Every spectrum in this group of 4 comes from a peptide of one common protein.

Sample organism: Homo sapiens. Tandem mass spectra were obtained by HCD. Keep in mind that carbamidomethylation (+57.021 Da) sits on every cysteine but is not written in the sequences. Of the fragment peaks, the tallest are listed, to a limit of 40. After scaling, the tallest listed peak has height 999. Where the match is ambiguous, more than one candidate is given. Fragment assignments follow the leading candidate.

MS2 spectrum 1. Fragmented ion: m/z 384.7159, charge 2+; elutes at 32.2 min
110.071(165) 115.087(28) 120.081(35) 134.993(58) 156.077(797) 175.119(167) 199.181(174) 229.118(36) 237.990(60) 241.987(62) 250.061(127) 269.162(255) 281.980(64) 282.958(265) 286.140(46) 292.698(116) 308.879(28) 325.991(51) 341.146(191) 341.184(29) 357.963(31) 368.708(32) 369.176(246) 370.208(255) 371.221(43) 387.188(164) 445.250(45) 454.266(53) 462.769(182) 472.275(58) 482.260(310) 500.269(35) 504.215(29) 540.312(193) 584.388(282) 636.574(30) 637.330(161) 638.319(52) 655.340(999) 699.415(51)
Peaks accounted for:
m/z 156.077: y1 +H
m/z 269.162: y2 +I
m/z 370.208: y3 +T
m/z 540.312: y5 +GI
m/z 655.340: y6 +D
m/z 229.118: b2 +ID
m/z 286.140: b3 +G
m/z 500.269: b5 +IT
m/z 637.330: y6-H2O
m/z 482.260: b5-H2O
m/z 472.275: a5
m/z 387.188: internal-DGIT
m/z 110.071: imm. H
Potential peptides:
1. IDGITIH | very strong

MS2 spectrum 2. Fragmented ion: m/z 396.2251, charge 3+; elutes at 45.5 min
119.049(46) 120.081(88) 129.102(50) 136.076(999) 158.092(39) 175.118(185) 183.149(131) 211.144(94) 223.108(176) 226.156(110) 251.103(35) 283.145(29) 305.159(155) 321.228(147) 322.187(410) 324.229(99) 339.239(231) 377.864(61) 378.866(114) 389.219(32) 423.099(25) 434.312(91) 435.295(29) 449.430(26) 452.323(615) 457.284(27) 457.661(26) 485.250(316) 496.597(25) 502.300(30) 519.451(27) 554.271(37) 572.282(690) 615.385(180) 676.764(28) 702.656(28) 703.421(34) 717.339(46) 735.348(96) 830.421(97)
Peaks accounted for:
m/z 175.118: y1 +R
m/z 322.187: y2 +F
m/z 485.250: y3 +Y
m/z 572.282: y4 +S
m/z 735.348: y5 +Y
m/z 226.156: b2 +KP
m/z 339.239: b3 +I
m/z 452.323: b4 +L
m/z 615.385: b5 +Y
m/z 158.092: y1-NH3
m/z 305.159: y2-NH3
m/z 554.271: y4-H2O
m/z 717.339: y5-H2O
m/z 830.421: y6-H2O
m/z 321.228: b3-H2O
m/z 434.312: b4-H2O
m/z 435.295: b4-NH3
m/z 183.149: internal-PI-CO
m/z 211.144: internal-PI
m/z 223.108: internal-YS-CO
m/z 251.103: internal-YS
m/z 324.229: internal-PIL
m/z 120.081: imm. F
m/z 136.076: imm. Y
Potential peptides:
1. KPILYSYFR | very strong

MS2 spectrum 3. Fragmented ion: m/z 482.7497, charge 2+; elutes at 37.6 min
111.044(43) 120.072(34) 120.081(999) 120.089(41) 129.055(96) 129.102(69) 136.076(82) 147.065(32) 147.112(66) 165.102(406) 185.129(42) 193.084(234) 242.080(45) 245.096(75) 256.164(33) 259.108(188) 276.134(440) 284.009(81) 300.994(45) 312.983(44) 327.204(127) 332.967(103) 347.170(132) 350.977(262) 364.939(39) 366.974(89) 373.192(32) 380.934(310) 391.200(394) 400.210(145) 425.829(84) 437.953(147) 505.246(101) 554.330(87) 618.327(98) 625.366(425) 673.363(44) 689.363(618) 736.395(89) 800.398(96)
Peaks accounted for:
m/z 147.112: y1 +K
m/z 391.200: y3 +PM(ox)
m/z 505.246: y4 +N
m/z 618.327: y5 +L
m/z 689.363: y6 +A
m/z 276.134: b2 +FQ
m/z 347.170: b3 +A
m/z 129.102: y1-H2O
m/z 327.204: y3-CH4SO
m/z 373.192: y3-H2O
m/z 554.330: y5-CH4SO
m/z 625.366: y6-CH4SO
m/z 800.398: y7-NH3
m/z 259.108: b2-NH3
m/z 185.129: internal-AL
m/z 245.096: internal-PM(ox)
m/z 120.081: imm. F
Potential peptides:
1. FQALNPM(ox)K | very strong

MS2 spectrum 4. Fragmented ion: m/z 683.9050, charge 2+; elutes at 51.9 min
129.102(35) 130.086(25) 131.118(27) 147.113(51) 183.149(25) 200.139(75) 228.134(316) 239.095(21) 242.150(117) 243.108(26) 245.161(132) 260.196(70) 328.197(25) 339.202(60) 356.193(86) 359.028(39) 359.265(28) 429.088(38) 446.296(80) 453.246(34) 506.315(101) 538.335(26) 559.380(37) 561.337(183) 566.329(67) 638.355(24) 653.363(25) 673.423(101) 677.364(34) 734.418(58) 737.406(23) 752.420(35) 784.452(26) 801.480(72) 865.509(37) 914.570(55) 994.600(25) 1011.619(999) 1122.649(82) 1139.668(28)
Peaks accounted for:
m/z 147.113: y1 +K
m/z 260.196: y2 +L
m/z 359.265: y3 +V
m/z 446.296: y4 +S
m/z 559.380: y5 +L
m/z 673.423: y6 +N
m/z 801.480: y7 +Q
m/z 914.570: y8 +L
m/z 1011.619: y9 +P
m/z 506.315: y9(2+)
m/z 1139.668: y10 +Q
m/z 228.134: b3 +GGI
m/z 356.193: b4 +Q
m/z 453.246: b5 +P
m/z 566.329: b6 +L
m/z 129.102: y1-H2O
m/z 130.086: y1-NH3
m/z 784.452: y7-NH3
m/z 994.600: y9-NH3
m/z 1122.649: y10-NH3
m/z 561.337: y10-H2O(2+)
m/z 677.364: b7-NH3
m/z 200.139: a3
m/z 328.197: a4
m/z 538.335: a6
m/z 242.150: internal-IQ
m/z 243.108: internal-QN
m/z 339.202: internal-IQP
m/z 653.363: internal-PLQNLS
Potential peptides:
1. GGIQPLQNLSVLK | very strong

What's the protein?
Maleylacetoacetate isomerase (GSTZ1, O43708).

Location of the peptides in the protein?
KPILYSYFR (5-13), FQALNPMK (50-57), IDGITIH (64-70), GGIQPLQNLSVLK (108-120).

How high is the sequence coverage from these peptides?
Out of 216 residues, 37; that is 17%.